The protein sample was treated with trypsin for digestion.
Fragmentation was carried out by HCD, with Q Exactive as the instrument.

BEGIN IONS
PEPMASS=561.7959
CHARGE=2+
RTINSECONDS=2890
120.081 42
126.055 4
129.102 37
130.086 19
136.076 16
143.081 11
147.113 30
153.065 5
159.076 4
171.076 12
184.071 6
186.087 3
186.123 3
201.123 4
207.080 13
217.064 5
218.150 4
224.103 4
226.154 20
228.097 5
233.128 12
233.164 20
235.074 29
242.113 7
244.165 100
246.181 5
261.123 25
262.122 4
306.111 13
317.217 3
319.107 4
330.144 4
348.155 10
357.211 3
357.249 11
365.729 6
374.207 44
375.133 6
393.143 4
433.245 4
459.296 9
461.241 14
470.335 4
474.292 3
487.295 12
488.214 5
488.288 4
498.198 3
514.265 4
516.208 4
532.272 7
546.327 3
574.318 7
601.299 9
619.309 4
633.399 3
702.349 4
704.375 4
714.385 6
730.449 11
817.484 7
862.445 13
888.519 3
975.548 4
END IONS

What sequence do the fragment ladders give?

The neutral mass calculated from the precursor m/z 561.7959 and charge 2+ is 1121.577 Da.

Start at 19.018 (water plus a proton) and follow the y series from the C-terminus:
y1 147.113: +128.095 = K
y2 244.165: +97.052 = P
y3 357.249: +113.084 = L/I
y4 470.335: +113.086 = L/I
y5 633.399: +163.064 = Y
y6 730.449: +97.050 = P
y7 817.484: +87.035 = S
y8 888.519: +71.035 = A
y9 975.548: +87.029 = S
Step from the final y ion to the whole peptide (MH+): 147.04 = M(+15.99)

b ladder, starting at 1.007 for a proton, read from the N-terminus:
b2 235.074: +234.067 = a mass that would fit M(+15.99) + S
b3 306.111: +71.037 = A
b4 393.143: +87.032 = S

The matched sequence, M[+15.9949]SASPYLIPK, has a theoretical mass of 1121.579 Da. Telling L from I takes more than these masses.

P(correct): 99%
Peak annotations:
147.11 → y1
244.17 → y2
357.25 → y3
470.34 → y4
633.40 → y5
730.45 → y6
365.73 → y6++
817.48 → y7
888.52 → y8
975.55 → y9
235.07 → b2
306.11 → b3
393.14 → b4
129.10 → y1-H2O
130.09 → y1-NH3
226.15 → y2-H2O
357.21 → y6-NH3++
171.08 → b2-CH4SO
217.06 → b2-H2O
242.11 → b3-CH4SO
375.13 → b4-H2O
702.35 → b7-CH4SO
207.08 → a2
159.08 → internal SA
233.13 → internal PY-CO
261.12 → internal PY
330.14 → internal SPY-H2O
348.16 → internal SPY
374.21 → internal PYL
461.24 → internal SPYL
487.30 → internal PYLI
136.08 → imm Y